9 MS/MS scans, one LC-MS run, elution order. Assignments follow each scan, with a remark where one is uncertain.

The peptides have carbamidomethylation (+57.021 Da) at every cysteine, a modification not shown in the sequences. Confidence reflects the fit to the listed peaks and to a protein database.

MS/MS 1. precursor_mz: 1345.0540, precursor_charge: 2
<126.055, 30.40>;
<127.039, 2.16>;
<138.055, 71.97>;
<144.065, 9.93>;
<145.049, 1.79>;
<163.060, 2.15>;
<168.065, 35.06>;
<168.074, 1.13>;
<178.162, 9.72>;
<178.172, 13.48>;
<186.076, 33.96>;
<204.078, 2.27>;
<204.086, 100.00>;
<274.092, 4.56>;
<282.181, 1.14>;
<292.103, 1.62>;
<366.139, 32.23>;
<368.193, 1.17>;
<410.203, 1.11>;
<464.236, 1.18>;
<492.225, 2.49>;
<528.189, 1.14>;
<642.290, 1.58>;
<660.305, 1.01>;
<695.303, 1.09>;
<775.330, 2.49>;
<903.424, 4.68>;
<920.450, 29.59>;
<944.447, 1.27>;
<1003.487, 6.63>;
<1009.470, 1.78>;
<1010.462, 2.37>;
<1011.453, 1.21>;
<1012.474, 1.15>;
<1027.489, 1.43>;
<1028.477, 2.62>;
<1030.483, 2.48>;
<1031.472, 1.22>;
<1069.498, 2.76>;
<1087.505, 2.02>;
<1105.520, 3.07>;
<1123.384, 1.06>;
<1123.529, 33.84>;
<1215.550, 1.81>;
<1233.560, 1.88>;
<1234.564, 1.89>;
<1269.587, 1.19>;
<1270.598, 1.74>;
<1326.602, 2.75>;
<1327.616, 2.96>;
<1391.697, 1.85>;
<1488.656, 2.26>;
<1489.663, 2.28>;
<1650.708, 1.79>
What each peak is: 492.23 -> y4, 660.31 -> b6, 282.18 -> b3-H2O, 642.29 -> b6-H2O, 138.06 -> HexNAc fragment oxonium, 144.07 -> HexNAc fragment oxonium, 168.07 -> HexNAc-2H2O oxonium, 186.08 -> HexNAc-H2O oxonium, 204.09 -> HexNAc oxonium, 366.14 -> HexHexNAc oxonium, 528.19 -> Hex2HexNAc oxonium, 920.45 -> Y0, 1123.53 -> Y1, 1269.59 -> Y1+Fuc, 1326.60 -> Y2, 1488.66 -> Y3, 1650.71 -> Y4, 1270.60 -> Y1+Fuc+i, 1327.62 -> Y2+i, 1489.66 -> Y3+i
Putative peptide: LSVECANK with an N-glycan of about 1769 Da, composition not settled
Match probability: 90%

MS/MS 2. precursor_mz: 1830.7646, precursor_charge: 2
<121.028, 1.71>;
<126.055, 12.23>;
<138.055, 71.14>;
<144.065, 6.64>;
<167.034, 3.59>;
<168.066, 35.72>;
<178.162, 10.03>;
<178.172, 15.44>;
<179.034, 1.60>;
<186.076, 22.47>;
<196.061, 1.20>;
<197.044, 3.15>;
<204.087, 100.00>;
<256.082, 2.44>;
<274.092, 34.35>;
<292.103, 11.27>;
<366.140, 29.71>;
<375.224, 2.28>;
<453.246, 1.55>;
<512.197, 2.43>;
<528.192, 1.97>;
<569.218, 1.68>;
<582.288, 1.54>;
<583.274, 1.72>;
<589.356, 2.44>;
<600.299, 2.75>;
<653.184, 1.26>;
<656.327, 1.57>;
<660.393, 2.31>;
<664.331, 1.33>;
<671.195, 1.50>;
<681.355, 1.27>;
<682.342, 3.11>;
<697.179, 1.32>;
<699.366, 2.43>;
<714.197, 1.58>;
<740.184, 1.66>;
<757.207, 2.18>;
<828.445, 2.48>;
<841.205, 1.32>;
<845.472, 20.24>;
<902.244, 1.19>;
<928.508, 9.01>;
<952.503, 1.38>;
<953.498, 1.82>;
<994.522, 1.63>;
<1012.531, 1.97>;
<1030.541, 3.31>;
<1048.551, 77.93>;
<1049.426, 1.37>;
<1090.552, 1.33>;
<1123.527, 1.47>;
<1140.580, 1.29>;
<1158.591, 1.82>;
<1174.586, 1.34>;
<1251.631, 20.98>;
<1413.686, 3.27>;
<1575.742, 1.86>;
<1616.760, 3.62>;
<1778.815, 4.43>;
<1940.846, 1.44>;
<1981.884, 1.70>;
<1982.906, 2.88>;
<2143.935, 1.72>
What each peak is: 375.22 -> y3 +EVK, 589.36 -> y5 +TI, 660.39 -> y6 +A, 600.30 -> b6, 699.37 -> b7 +V, 453.25 -> b5-H2O, 582.29 -> b6-H2O, 583.27 -> b6-NH3, 681.36 -> b7-H2O, 682.34 -> b7-NH3, 138.06 -> HexNAc fragment oxonium, 144.07 -> HexNAc fragment oxonium, 168.07 -> HexNAc-2H2O oxonium, 186.08 -> HexNAc-H2O oxonium, 204.09 -> HexNAc oxonium, 274.09 -> NeuAc-H2O oxonium, 292.10 -> NeuAc oxonium, 366.14 -> HexHexNAc oxonium, 512.20 -> HexHexNAcFuc oxonium, 528.19 -> Hex2HexNAc oxonium, 845.47 -> Y0, 1048.55 -> Y1, 1251.63 -> Y2, 1413.69 -> Y3, 1575.74 -> Y4
Putative peptide: ANATIEVK carrying about 2815 Da of N-glycan of unsettled composition
Match probability: 90%

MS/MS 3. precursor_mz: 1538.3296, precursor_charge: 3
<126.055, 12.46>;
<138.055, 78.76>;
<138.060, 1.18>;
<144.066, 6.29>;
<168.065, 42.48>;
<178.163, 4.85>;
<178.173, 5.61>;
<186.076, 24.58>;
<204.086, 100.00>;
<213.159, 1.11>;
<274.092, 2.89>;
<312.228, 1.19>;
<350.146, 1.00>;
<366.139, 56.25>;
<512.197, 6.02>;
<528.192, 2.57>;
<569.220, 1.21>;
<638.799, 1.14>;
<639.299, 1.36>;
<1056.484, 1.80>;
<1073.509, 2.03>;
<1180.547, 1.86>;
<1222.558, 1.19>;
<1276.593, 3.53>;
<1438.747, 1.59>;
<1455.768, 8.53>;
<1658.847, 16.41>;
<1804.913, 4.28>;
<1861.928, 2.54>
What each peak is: 1073.51 -> y10, 213.16 -> b2 +VL, 312.23 -> b3 +V, 1056.48 -> y10-NH3, 138.06 -> HexNAc fragment oxonium, 144.07 -> HexNAc fragment oxonium, 168.07 -> HexNAc-2H2O oxonium, 186.08 -> HexNAc-H2O oxonium, 204.09 -> HexNAc oxonium, 366.14 -> HexHexNAc oxonium, 512.20 -> HexHexNAcFuc oxonium, 528.19 -> Hex2HexNAc oxonium, 1455.77 -> Y0, 1658.85 -> Y1, 1804.91 -> Y1+Fuc, 1861.93 -> Y2
Putative peptide: VLVAPPSEEANTTK with an N-glycan of about 3156 Da, composition not settled, taking the precursor as the M+1 isotope peak
Match probability: 90%

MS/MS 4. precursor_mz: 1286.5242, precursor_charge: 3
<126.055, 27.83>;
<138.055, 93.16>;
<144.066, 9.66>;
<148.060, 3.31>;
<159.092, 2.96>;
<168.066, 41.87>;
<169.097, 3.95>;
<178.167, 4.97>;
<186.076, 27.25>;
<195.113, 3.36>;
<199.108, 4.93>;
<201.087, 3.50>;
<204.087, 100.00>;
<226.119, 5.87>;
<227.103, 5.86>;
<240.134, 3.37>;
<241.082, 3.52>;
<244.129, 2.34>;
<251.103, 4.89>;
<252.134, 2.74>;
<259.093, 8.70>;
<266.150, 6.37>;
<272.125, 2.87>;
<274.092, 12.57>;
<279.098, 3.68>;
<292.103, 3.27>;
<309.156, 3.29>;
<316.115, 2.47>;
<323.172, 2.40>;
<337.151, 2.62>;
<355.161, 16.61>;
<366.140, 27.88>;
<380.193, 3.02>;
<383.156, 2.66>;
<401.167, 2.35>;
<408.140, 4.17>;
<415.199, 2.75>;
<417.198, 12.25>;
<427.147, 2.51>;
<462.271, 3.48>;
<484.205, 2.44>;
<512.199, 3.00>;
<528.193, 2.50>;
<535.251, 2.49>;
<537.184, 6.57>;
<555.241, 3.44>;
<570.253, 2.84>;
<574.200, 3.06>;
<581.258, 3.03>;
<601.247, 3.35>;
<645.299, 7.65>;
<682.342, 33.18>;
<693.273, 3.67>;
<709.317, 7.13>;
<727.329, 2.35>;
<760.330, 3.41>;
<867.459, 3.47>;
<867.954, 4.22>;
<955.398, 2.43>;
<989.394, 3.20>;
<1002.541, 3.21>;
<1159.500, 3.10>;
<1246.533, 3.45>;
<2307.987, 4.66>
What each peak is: no ion series assigned
Putative peptide: no reliable match

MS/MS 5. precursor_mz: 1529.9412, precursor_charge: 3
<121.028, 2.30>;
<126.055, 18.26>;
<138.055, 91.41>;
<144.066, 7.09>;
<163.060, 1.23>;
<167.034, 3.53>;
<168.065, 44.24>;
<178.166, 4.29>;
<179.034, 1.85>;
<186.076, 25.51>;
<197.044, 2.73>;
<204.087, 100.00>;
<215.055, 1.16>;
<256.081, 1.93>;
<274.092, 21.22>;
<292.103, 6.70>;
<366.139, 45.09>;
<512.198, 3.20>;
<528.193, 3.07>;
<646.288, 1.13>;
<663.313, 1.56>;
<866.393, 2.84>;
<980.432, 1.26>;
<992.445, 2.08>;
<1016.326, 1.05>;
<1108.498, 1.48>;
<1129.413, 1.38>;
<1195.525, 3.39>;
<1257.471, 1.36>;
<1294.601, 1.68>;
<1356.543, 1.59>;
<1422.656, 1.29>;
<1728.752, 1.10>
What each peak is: no ion series assigned
Putative peptide: no reliable match

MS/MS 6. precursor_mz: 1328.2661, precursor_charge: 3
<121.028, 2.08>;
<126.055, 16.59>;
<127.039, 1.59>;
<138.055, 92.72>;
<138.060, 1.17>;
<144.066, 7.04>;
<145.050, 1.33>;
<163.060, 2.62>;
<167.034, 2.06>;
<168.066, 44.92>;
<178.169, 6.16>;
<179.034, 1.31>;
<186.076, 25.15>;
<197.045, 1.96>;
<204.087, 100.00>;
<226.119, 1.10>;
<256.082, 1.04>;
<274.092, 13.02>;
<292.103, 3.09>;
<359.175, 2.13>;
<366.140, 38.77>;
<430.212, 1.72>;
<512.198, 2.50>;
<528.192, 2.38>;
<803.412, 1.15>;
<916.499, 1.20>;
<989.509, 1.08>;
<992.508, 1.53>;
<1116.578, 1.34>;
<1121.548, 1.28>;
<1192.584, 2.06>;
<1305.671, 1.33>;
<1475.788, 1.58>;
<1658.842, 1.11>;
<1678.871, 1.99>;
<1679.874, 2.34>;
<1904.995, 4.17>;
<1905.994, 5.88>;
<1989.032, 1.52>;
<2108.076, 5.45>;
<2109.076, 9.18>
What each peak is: 989.51 -> y8, 1475.79 -> y12, 359.18 -> b3 +LMN, 430.21 -> b4 +A, 803.41 -> b7 +PLY, 916.50 -> b8 +L, 1116.58 -> b10 +AE, 138.06 -> HexNAc fragment oxonium, 144.07 -> HexNAc fragment oxonium, 168.07 -> HexNAc-2H2O oxonium, 186.08 -> HexNAc-H2O oxonium, 204.09 -> HexNAc oxonium, 366.14 -> HexHexNAc oxonium, 512.20 -> HexHexNAcFuc oxonium, 528.19 -> Hex2HexNAc oxonium, 1905.00 -> Y0, 2108.08 -> Y1, 1905.99 -> Y0+i, 2109.08 -> Y1+i
Putative peptide: LMNAPLYLAEWQNITK plus an N-glycan near 2077 Da; its composition is open, taking the precursor as the M+1 isotope peak
Match probability: 90%

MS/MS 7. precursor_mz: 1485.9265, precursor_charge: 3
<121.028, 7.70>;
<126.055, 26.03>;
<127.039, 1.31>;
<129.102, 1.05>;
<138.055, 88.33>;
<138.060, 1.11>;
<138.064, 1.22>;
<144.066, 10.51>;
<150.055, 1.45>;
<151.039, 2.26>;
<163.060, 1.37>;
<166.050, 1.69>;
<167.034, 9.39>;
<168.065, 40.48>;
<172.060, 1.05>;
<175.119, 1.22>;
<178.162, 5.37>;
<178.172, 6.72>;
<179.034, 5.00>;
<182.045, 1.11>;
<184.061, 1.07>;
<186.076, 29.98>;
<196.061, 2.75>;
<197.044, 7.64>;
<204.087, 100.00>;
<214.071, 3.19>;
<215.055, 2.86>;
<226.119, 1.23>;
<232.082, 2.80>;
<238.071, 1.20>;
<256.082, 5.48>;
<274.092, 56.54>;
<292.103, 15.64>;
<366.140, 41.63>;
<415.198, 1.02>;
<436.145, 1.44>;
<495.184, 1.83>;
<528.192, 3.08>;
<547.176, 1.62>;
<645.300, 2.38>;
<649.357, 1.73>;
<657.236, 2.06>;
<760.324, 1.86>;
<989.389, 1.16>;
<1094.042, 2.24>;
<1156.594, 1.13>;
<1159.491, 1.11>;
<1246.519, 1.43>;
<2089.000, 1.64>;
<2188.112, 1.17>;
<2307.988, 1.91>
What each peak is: no ion series assigned
Putative peptide: unassigned

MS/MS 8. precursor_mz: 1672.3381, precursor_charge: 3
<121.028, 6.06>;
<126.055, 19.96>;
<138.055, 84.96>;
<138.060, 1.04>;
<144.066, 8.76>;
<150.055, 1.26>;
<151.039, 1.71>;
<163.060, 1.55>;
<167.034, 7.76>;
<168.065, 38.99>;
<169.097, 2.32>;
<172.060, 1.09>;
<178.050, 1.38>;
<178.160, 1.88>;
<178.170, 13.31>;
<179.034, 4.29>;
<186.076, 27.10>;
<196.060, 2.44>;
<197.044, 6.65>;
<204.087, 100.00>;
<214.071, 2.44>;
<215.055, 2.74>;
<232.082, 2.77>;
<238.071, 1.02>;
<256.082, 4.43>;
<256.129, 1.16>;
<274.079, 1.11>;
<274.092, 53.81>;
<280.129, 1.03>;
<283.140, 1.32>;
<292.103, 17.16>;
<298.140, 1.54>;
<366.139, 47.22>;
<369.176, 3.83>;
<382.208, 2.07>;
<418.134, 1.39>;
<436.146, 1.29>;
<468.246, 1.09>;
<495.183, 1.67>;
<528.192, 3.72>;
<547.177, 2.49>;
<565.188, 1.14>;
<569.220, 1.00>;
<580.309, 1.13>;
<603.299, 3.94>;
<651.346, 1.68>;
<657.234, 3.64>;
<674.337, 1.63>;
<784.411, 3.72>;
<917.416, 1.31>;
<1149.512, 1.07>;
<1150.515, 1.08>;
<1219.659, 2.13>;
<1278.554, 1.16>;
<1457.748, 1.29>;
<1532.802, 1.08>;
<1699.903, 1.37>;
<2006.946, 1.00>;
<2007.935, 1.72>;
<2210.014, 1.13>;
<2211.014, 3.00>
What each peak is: 603.30 -> y5, 674.34 -> y6 +A, 917.42 -> y8 +NE, 1149.51 -> y10 +TM, 1278.55 -> y11 +E, 138.06 -> HexNAc fragment oxonium, 144.07 -> HexNAc fragment oxonium, 168.07 -> HexNAc-2H2O oxonium, 186.08 -> HexNAc-H2O oxonium, 204.09 -> HexNAc oxonium, 274.09 -> NeuAc-H2O oxonium, 292.10 -> NeuAc oxonium, 366.14 -> HexHexNAc oxonium, 528.19 -> Hex2HexNAc oxonium, 657.23 -> HexHexNAcNeuAc oxonium, 2006.95 -> Y0, 2210.01 -> Y1, 169.10 -> AP internal, 280.13 -> EAP-H2O internal, 298.14 -> EAP internal, 1150.52 -> y10+i, 2007.94 -> Y0+i
Putative peptide: AVISMLNETMNEAPEETK with an N-glycan of about 3008 Da, composition not settled
Match probability: 90%

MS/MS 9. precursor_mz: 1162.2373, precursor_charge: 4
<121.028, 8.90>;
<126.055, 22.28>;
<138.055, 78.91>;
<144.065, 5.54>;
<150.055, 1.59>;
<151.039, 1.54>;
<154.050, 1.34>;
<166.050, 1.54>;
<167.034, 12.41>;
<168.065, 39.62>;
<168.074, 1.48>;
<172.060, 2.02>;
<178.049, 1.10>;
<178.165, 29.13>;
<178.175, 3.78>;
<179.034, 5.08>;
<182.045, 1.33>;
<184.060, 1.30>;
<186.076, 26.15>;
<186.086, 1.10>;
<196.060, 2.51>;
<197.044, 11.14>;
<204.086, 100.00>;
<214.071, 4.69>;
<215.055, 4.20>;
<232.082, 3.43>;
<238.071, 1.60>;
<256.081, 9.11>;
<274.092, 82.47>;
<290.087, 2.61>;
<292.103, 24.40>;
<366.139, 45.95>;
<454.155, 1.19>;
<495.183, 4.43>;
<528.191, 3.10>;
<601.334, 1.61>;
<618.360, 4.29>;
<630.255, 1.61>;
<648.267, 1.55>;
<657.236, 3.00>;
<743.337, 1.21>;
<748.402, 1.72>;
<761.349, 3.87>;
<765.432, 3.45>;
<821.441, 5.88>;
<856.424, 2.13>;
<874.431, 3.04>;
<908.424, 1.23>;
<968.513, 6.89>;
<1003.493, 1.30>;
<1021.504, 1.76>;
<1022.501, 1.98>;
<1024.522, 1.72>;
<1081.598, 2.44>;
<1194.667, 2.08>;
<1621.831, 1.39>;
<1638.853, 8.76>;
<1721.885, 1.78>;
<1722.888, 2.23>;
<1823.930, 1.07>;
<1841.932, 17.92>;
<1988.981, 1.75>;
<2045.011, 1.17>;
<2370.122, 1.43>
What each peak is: 618.36 -> y5, 765.43 -> y6 +F, 648.27 -> b6, 761.35 -> b7 +L, 874.43 -> b8 +I, 1021.50 -> b9 +F, 601.33 -> y5-NH3, 748.40 -> y6-NH3, 630.26 -> b6-H2O, 743.34 -> b7-H2O, 856.42 -> b8-H2O, 1003.49 -> b9-H2O, 138.06 -> HexNAc fragment oxonium, 144.07 -> HexNAc fragment oxonium, 168.07 -> HexNAc-2H2O oxonium, 186.08 -> HexNAc-H2O oxonium, 204.09 -> HexNAc oxonium, 274.09 -> NeuAc-H2O oxonium, 292.10 -> NeuAc oxonium, 366.14 -> HexHexNAc oxonium, 528.19 -> Hex2HexNAc oxonium, 657.24 -> HexHexNAcNeuAc oxonium, 1638.85 -> Y0, 1841.93 -> Y1, 2045.01 -> Y2, 1022.50 -> b9+i
Putative peptide: MTQESALIFPFLN[Glycan:HexNAc5Hex6Fuc1NeuAc3]K
Match probability: 90%
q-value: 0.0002

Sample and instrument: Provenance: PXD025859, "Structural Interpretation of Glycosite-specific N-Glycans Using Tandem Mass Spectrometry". Experimental condition: organism: Mus musculus; material: brain; treatment: untreated; extract: C18 desalting, MAX then HILIC glycopeptide enrichment. Cleaved with trypsin. Instrument: Orbitrap Fusion Lumos; fragmentation: HCD.